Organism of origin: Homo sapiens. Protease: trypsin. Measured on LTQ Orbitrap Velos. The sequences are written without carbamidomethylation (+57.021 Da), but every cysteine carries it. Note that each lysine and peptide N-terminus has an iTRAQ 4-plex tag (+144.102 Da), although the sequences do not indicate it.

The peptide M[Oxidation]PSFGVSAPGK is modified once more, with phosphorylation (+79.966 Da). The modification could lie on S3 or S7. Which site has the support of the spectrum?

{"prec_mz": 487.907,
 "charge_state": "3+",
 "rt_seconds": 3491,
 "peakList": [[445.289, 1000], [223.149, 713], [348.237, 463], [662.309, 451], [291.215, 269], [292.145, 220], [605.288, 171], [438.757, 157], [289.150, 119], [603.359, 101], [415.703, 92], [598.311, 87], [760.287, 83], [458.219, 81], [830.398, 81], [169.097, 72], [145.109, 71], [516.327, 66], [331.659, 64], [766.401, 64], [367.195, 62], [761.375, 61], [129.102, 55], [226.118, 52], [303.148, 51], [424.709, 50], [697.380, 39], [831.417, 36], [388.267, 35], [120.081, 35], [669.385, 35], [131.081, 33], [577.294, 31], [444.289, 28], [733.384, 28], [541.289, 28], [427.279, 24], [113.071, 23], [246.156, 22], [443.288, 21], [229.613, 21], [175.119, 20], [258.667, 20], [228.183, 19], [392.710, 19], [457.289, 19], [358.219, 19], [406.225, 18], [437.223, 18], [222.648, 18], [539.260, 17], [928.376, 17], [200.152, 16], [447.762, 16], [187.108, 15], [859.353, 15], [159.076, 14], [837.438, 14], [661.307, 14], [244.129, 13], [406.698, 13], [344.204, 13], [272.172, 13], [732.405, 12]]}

Assigned site S3: M[Oxidation]PS[Phospho]FGVSAPGK. ion(s): y5 at 603.359, b5 at 760.287 and b6 at 859.353 | fits: S3 | does not fit: S7.

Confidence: 0.99
Peak annotations: 291.215 (y1) | 348.237 (y2) | 445.289 (y3) | 223.149 (y3 2+) | 516.327 (y4) | 258.667 (y4 2+) | 603.359 (y5) | 292.145 (b1) | 760.287 (b5) | 859.353 (b6) | 427.279 (y3-H2O) | 458.219 (b3-H3PO4) | 605.288 (b4-H3PO4) | 662.309 (b5-H3PO4) | 761.375 (b6-H3PO4) | 928.376 (b7-H2O) | 131.081 (internal SA-CO) | 159.076 (internal SA) | 169.097 (internal AP) | 187.108 (internal VS) | 226.118 (internal APG) | 244.129 (internal GVS) | 120.081 (Imm-F) | 145.109 (cleaved tag)